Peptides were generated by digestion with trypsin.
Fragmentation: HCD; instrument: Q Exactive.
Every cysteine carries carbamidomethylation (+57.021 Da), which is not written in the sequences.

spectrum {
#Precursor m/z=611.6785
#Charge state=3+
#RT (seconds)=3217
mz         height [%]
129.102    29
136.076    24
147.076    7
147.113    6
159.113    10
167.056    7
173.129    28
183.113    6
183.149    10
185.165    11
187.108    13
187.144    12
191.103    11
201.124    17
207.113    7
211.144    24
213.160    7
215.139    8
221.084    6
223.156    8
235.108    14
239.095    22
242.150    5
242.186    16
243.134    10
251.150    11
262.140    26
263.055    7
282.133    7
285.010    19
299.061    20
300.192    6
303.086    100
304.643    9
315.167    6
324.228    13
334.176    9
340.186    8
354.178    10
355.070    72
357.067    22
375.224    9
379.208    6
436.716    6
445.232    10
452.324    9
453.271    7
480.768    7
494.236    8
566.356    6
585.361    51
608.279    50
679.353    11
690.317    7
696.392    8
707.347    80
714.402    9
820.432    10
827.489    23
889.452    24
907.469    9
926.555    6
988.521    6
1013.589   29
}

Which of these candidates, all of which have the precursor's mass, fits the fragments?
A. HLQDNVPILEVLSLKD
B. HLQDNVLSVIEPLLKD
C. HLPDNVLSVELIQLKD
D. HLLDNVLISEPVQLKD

Option B, HLQDNVLSVIEPLLKD. How many b and y ions does each candidate match? 9 for A, 16 for B, 3 for C and 3 for D.

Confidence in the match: 0.99
Labelled peaks: 262.14 is y2, 375.22 is y3, 585.36 is y5, 714.40 is y6, 827.49 is y7, 926.56 is y8, 1013.59 is y9, 251.15 is b2, 379.21 is b3, 494.24 is b4, 608.28 is b5, 304.64 is b5++, 707.35 is b6, 354.18 is b6++, 820.43 is b7, 907.47 is b8, 696.39 is y6-H2O, 690.32 is b6-NH3, 889.45 is b8-H2O, 445.23 is b8-H2O++, 988.52 is b9-H2O, 223.16 is a2, 679.35 is a6, 300.19 is internal VLS, 324.23 is internal PLL, 340.19 is internal IEP, 452.32 is internal PLLK, 453.27 is internal IEPL